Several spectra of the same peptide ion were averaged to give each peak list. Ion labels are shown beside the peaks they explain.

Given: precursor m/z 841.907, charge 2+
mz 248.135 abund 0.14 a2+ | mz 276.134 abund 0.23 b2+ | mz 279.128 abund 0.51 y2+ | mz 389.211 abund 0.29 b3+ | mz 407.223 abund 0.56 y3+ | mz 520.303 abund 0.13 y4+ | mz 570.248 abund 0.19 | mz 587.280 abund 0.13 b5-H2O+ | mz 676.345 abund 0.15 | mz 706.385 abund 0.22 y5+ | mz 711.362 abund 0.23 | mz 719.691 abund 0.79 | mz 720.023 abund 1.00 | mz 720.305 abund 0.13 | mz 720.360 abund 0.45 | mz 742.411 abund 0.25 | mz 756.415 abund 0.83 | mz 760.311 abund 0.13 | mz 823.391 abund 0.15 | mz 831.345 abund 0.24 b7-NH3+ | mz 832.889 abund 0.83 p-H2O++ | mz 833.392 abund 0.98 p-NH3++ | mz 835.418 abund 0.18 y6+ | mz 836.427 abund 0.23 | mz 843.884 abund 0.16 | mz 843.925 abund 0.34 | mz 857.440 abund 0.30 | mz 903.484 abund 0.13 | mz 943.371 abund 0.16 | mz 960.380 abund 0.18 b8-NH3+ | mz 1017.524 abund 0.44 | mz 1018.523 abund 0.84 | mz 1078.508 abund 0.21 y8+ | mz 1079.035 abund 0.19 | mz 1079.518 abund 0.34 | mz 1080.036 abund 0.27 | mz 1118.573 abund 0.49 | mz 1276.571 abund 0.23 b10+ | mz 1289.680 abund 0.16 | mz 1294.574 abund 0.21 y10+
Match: QFLSENEEWLKPY
Estimated confidence: secure, 99%
Modifications: none
Elemental formula: C79H111N17O24
Calculated mass: 1681.7988 Da

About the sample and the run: The sample under study is from Zea mays. MS2 fragmentation method: CID.